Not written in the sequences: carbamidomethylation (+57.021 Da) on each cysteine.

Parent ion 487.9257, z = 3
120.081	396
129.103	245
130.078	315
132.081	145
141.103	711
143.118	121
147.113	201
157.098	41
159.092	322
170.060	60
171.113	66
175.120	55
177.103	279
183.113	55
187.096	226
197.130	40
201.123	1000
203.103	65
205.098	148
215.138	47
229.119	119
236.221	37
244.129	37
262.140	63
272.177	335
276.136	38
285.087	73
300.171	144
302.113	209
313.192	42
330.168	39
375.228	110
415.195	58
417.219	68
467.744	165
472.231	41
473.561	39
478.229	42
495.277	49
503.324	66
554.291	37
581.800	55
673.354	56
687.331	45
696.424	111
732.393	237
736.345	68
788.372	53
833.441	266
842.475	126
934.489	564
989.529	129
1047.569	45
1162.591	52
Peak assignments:
129.103 → y1-H2O
147.113 → y1
159.092 → Imm-W
244.129 → y2-H2O
262.140 → y2
272.177 → a2
300.171 → b2
330.168 → int(DIT)
375.228 → y3
415.195 → b3
417.219 → y7²⁺
467.744 → y8²⁺
503.324 → y4
581.800 → y10²⁺
732.393 → y6
833.441 → y7
934.489 → y8
1047.569 → y9
1162.591 → y10
Putative peptide: LWDITTNDKLDK
Probability: 0.99
Mods: none; Theoretical neutral mass: 1460.7511 Da; Error: +2.8 ppm; Intensity explained: 38%; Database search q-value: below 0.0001; Source protein: Phosphoribosylaminoimidazole-succinocarboxamide synthase (purC, Q57DR3); Protein positions: 204-215; Taxon: Brucella abortus; Neutral mass: 1460.755 Da; Order not fixed by the main ion series: L1-W2, N7-D8

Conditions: The material is from Brucella abortus. Proteolysis: trypsin. Measurements were performed with Q Exactive as the instrument.